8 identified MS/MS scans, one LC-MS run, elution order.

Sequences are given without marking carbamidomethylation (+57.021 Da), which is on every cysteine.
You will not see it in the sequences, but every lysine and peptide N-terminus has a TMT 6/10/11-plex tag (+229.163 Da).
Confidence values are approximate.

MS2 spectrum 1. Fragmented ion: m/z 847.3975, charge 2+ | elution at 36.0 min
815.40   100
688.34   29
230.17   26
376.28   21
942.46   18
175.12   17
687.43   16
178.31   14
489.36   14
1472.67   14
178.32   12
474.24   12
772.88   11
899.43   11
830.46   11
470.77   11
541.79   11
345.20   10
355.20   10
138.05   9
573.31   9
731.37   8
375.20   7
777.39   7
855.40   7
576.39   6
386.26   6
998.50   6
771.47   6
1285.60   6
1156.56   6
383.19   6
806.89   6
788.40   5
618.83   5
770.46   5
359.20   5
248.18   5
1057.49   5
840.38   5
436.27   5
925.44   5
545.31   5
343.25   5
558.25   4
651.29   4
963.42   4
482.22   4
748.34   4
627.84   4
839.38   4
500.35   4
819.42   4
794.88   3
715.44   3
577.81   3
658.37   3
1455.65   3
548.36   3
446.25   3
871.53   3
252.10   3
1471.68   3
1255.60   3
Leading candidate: DEVDQM[+15.9949]VQEAER, 0.99
Error: -1.4 ppm
Intensity explained: 49%
Fragment annotation: precursor-CH4SO²⁺ (815.40), b4 (688.34), intact tag (230.17), y8-CH4SO (942.46), y1 (175.12), b2 (474.24), b6-CH4SO (899.43), b1 (345.20), b3 (573.31), y6 (731.37), y3 (375.20), b7-CH4SO (998.50), y11-CH4SO (1285.60), y10-CH4SO (1156.56), y9-CH4SO (1057.49), a3 (545.31), b6 (963.42), a2 (446.25), b9-CH4SO (1255.60)

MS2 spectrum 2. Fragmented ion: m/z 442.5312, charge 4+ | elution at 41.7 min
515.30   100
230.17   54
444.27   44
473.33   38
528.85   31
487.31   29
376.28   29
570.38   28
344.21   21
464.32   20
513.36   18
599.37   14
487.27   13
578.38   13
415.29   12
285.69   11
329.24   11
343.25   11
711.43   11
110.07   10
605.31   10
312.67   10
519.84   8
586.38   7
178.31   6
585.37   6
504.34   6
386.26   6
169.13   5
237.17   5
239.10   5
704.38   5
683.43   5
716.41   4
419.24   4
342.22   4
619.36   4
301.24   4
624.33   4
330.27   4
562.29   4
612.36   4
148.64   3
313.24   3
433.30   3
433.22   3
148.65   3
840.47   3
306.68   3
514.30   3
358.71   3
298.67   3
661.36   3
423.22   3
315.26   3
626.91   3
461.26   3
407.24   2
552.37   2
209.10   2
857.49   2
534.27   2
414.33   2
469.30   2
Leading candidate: VDAPVEKPPK, 0.99
Error: +2.6 ppm
Intensity explained: 68%
Fragment annotation: b3 (515.30), intact tag (230.17), b2 (444.27), y2 (473.33), y5²⁺ (528.85), a3 (487.31), y1 (376.28), y3 (570.38), y4²⁺ (464.32), b7²⁺ (599.37), y6²⁺ (578.38), y3²⁺ (285.69), b1 (329.24), b5 (711.43), y5-H2O²⁺ (519.84), int. VEK (586.38), y2²⁺ (237.17), a5 (683.43), a1 (301.24), b4 (612.36), b6 (840.47), y7²⁺ (626.91), y3-H2O (552.37)

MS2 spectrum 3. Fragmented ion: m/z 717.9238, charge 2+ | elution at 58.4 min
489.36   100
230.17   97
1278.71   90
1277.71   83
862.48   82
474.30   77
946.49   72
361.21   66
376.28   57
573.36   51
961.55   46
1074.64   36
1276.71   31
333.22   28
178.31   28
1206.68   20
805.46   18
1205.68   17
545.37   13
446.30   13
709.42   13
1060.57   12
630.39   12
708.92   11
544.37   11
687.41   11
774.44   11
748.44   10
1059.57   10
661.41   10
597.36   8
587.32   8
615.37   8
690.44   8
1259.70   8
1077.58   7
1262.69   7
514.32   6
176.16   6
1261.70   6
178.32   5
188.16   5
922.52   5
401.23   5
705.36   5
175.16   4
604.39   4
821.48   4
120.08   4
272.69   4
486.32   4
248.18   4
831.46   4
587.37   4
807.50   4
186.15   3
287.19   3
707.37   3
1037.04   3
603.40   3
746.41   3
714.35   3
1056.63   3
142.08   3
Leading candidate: MLVGGSGDIK, 0.99
Error: +0.9 ppm
Intensity explained: 67%
Fragment annotation: y2 (489.36), intact tag (230.17), y7 (862.48), b2 (474.30), b8 (946.49), b1 (361.21), y1 (376.28), b3 (573.36), y8 (961.55), y9 (1074.64), a1 (333.22), y6 (805.46), a3 (545.37), a2 (446.30), precursor-NH3²⁺ (709.42), b9+i (1060.57), b4 (630.39), precursor-H2O²⁺ (708.92), b5 (687.41), b6 (774.44), y5 (748.44), b9 (1059.57), y4 (661.41), y3 (604.39), b7 (831.46), y9-H2O (1056.63)

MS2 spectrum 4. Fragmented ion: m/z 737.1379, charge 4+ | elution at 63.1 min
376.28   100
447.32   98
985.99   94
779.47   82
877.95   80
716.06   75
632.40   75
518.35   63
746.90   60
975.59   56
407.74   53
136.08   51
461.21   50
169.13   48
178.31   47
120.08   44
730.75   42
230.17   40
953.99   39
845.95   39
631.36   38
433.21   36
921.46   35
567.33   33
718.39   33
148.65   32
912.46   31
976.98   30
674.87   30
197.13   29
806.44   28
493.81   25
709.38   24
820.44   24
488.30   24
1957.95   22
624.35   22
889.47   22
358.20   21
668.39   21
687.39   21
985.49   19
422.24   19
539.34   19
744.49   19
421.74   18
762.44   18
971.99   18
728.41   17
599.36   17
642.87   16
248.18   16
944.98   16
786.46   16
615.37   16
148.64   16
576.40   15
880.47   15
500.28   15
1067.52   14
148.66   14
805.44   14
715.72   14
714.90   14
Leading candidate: KAQEAM[+15.9949]QSSGFDSEPVFNAAK, 0.99
Error: +0.5 ppm
Intensity explained: 56%
Fragment annotation: y1 (376.28), y2 (447.32), b14²⁺ (985.99), y5 (779.47), b12²⁺ (877.95), y4 (632.40), y3 (518.35), b10²⁺ (746.90), y7 (975.59), int. PV-CO (169.13), imm. F (120.08), intact tag (230.17), b7²⁺ (631.36), b13²⁺ (921.46), b6²⁺ (567.33), b9²⁺ (718.39), b13-H2O²⁺ (912.46), b14-H2O²⁺ (976.98), b8²⁺ (674.87), int. PV (197.13), b5²⁺ (493.81), b9-H2O²⁺ (709.38), b11²⁺ (820.44), y7²⁺ (488.30), y5-NH3 (762.44), y4-NH3 (615.37)

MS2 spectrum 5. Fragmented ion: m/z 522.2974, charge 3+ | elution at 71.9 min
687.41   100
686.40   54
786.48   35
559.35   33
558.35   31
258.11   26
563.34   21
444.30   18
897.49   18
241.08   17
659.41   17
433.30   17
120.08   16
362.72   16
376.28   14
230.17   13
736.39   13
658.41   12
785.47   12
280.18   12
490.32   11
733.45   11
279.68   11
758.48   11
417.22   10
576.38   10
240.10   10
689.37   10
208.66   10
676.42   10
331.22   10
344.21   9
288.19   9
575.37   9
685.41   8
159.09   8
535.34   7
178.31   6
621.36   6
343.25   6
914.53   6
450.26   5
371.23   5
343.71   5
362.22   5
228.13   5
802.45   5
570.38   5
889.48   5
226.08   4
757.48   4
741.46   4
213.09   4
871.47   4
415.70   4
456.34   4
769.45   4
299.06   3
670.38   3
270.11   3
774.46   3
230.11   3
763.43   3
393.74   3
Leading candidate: DISSGLSWNK, 0.90
Error: +2.6 ppm
Intensity explained: 10%
Fragment annotation: y1 (376.28), intact tag (230.17), y2 (490.32), b5 (689.37), imm. W (159.09), b6 (802.45), b7 (889.48), b7-H2O (871.47), a6 (774.46), y4 (763.43)

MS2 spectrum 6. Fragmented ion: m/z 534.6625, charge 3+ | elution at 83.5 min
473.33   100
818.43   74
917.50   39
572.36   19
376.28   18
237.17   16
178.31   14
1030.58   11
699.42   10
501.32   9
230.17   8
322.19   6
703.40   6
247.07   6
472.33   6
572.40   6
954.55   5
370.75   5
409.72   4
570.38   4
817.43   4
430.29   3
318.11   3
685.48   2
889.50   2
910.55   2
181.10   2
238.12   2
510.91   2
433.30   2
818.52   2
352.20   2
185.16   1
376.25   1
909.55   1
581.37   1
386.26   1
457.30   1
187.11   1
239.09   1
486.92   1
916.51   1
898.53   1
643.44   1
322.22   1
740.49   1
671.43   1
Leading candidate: TVAAMDVLVPK, 0.99
Error: +1.8 ppm
Intensity explained: 79%
Fragment annotation: y2 (473.33), b6 (818.43), b7 (917.50), b4 (572.36), y1 (376.28), y2²⁺ (237.17), b8 (1030.58), b3 (501.32), intact tag (230.17), b5 (703.40), int. MD (247.07), y3 (572.40), b2 (430.29), int. AMD (318.11), y4 (685.48), a7 (889.50)

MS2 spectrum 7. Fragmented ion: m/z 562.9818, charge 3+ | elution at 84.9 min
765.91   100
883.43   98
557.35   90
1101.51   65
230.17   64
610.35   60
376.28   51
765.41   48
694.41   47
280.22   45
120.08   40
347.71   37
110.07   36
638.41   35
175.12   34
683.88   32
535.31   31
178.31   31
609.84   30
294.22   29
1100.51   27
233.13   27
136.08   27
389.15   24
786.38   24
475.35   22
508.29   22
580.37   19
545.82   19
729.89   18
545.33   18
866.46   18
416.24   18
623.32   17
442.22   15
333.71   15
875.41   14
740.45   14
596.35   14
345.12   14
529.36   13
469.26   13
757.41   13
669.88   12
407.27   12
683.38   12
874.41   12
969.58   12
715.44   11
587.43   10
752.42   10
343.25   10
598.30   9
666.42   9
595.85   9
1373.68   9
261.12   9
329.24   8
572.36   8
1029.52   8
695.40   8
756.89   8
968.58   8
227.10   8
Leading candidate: KPEFEEFFR, 0.99
Error: +3.1 ppm
Intensity explained: 20%
Fragment annotation: intact tag (230.17), imm. F (120.08), y1 (175.12), b6²⁺ (609.84), b1²⁺ (294.22), y8 (1100.51), b5²⁺+i (545.82), b5²⁺ (545.33), y3 (469.26), b3²⁺ (407.27), b7²⁺ (683.38), y6 (874.41), b1 (587.43), y4 (598.30)

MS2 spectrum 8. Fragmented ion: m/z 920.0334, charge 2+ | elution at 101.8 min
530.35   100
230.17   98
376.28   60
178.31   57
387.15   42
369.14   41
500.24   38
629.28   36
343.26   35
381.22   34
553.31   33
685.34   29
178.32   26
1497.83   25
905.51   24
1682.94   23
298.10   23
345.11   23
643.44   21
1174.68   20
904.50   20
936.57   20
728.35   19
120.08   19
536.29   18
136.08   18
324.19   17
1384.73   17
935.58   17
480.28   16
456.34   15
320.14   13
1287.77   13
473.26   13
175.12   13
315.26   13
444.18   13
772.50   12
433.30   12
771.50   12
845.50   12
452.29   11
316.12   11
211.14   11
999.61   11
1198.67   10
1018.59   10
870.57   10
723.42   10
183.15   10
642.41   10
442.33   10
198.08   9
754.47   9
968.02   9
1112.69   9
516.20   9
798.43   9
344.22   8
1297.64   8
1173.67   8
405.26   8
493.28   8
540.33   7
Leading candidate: LLGEFDLVGIPPSPR, 0.99
Error: +1.0 ppm
Intensity explained: 25%
Fragment annotation: intact tag (230.17), b1 (343.26), y5 (553.31), b6 (904.50), y9+i (936.57), imm. F (120.08), y5-NH3 (536.29), y9 (935.58), b2 (456.34), y1 (175.12), a1 (315.26), y7 (723.42), b4 (642.41), b9 (1173.67)

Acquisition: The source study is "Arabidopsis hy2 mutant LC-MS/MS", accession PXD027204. Organism of origin: Arabidopsis thaliana. The enzyme used for digestion was trypsin. Instrument: Orbitrap Fusion Lumos (fragmentation by HCD).